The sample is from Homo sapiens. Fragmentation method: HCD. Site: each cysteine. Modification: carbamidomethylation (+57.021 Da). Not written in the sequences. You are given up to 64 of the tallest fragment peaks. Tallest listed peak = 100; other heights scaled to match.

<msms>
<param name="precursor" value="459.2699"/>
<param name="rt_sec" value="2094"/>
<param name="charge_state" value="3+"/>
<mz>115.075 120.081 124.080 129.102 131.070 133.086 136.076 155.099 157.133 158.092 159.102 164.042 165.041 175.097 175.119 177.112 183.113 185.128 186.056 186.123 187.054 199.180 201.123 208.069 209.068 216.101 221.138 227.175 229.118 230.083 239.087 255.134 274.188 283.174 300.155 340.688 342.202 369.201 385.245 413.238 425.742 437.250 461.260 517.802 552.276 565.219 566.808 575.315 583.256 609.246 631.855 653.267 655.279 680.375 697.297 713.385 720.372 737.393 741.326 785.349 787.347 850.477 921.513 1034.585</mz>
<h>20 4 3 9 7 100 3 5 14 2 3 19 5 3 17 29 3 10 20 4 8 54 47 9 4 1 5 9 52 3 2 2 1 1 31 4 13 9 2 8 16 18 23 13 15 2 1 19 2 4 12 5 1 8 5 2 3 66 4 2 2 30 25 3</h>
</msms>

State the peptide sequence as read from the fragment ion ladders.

Precursor record: m/z 459.2699 | charge 3+ | neutral mass 1374.788 Da.

y ladder as read from the C-terminus, with water plus a proton (19.018) as the base:
y1 175.119: +156.101 = R
y2 274.188: +99.069 = V
y3 437.250: +163.062 = Y
y4 552.276: +115.026 = D
y5 680.375: +128.099 = K
y6 737.393: +57.018 = G
y7 850.477: +113.084 = L/I
y8 921.513: +71.036 = A
From the final y ion to the whole peptide (MH+): 454.28 = an unassigned stretch

b-ion series, N-terminus onward, starting at 1.007 (a proton):
b2 227.175: +226.168 = possibly L/I + L/I
b3 342.202: +115.027 = D

Across the two ladders, b 342.202 to the complement of y 921.513: 113.09 = L/I

From these steps alone: [gap 226.168]DLALGKDYVR. Leu and Ile weigh the same, so both are written L.

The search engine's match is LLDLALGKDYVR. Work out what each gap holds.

LL weighs 226.168, for the gap of 226.168.
Whole peptide: calculated 1374.787 Da, measured 1374.788.

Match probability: 0.99
Peak assignments: Y immonium = 136.076; int LA-CO = 157.133; y1-NH3 = 158.092; y1 = 175.119; int LA = 185.128; int GK = 186.123; a2 = 199.180; int LD-CO = 201.123; b2 = 227.175; int LD = 229.118; y2 = 274.188; int DLA = 300.155; y5²⁺ = 340.688; b3 = 342.202; y6²⁺ = 369.201; int LDLA = 413.238; y7²⁺ = 425.742; y3 = 437.250; y8²⁺ = 461.260; y9²⁺ = 517.802; y4 = 552.276; y10-NH3²⁺ = 566.808; y10²⁺ = 575.315; y11²⁺ = 631.855; y5 = 680.375; y6-NH3 = 720.372; y6 = 737.393; y7 = 850.477; y8 = 921.513